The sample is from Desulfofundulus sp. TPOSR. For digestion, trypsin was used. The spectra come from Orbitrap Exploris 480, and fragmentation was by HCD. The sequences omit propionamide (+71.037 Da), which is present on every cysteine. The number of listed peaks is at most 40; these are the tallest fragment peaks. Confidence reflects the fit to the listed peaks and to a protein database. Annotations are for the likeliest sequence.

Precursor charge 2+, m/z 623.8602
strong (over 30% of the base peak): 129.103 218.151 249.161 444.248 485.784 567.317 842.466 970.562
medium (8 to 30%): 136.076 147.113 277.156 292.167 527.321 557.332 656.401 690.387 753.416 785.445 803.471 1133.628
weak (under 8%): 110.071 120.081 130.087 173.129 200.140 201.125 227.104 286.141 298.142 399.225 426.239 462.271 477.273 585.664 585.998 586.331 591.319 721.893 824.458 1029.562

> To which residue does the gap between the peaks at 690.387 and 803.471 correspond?
The spacing comes out at 113.084. That corresponds to leucine or isoleucine (L/I), residue mass 113.084.

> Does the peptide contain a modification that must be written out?
Nope.

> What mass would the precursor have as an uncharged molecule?
It is 1245.706 Da, since (m/z − 1.00728) × 2 gives that value.

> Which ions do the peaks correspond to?
147.113 -> y1 +K, 218.151 -> y2 +A, 444.248 -> y4 +PE, 557.332 -> y5 +L, 656.401 -> y6 +V, 785.445 -> y7 +E, 842.466 -> y8 +G, 970.562 -> y9 +K, 485.784 -> y9^2, 1133.628 -> y10 +Y, 567.317 -> y10^2, 277.156 -> b2 +IY, 462.271 -> b4 +KG, 591.319 -> b5 +E, 690.387 -> b6 +V, 803.471 -> b7 +L, 1029.562 -> b9 +PE, 129.103 -> y1-H2O, 130.087 -> y1-NH3, 200.140 -> y2-H2O, 201.125 -> y2-NH3, 426.239 -> y4-H2O, 824.458 -> y8-H2O, 477.273 -> y9-NH3^2, 249.161 -> a2, 227.104 -> PE internal, 286.141 -> GEV internal, 292.167 -> YK internal, 298.142 -> PEA internal, 399.225 -> GEVL internal, 136.076 -> imm. Y

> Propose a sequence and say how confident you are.
IYKGEVLPEAK
Certainty: almost certain

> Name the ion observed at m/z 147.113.
m/z 147.113 represents y1, namely the last residue (K), charge 1+.

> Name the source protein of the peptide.
Small ribosomal subunit protein uS3 (rpsC, A0A1M6G884, Desulfofundulus thermosubterraneus), residues 202 to 212.

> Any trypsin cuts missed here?
Cleavage did not occur after K3; the total is 1.

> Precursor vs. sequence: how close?
The m/z should be 623.8557 in theory, so the error is +7.2 ppm.